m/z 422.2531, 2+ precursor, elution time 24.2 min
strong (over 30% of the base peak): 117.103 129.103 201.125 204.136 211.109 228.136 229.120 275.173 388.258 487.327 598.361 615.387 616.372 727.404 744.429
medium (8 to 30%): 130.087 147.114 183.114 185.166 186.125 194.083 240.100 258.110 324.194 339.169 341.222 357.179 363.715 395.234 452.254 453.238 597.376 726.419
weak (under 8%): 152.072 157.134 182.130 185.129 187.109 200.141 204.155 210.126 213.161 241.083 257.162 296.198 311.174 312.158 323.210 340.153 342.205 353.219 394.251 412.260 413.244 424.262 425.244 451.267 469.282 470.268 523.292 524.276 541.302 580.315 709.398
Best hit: VQQ(deam)VLAGK (confidence 55%); else VQ(deam)QVLAGK (confidence 45%)
From protein: 1-aminocyclopropane-1-carboxylate synthase-like protein 1 (ACCS, Q96QU6); Residues: 474-481; Taxon: Homo sapiens; Observed mass: 842.492 Da
Fragment annotation, taking the likeliest candidate: 129.103 (y_1-H2O), 130.087 (y_1-NH3), 147.114 (y_1), 157.134 (int. LA-CO), 185.129 (int. LA), 185.166 (int. VL-CO), 186.125 (y_2-H2O), 187.109 (y_2-NH3), 200.141 (a_2), 201.125 (int. Q(deam)V-CO), 204.136 (y_2), 210.126 (b_2-H2O), 211.109 (b_2-NH3), 213.161 (int. VL), 228.136 (b_2), 229.120 (int. Q(deam)V), 257.162 (y_3-H2O), 258.110 (int. QQ(deam)), 275.173 (y_3), 339.169 (b_3-H2O), 340.153 (b_3-NH3), 341.222 (int. VLAG), 342.205 (int. Q(deam)VL), 357.179 (b_3), 388.258 (y_4), 413.244 (p-H2O^2+), 487.327 (y_5), 616.372 (y_6), 727.404 (y_7-NH3), 744.429 (y_7)

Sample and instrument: Sample source (organism): Homo sapiens. Protease used: trypsin. Precursors were fragmented using HCD.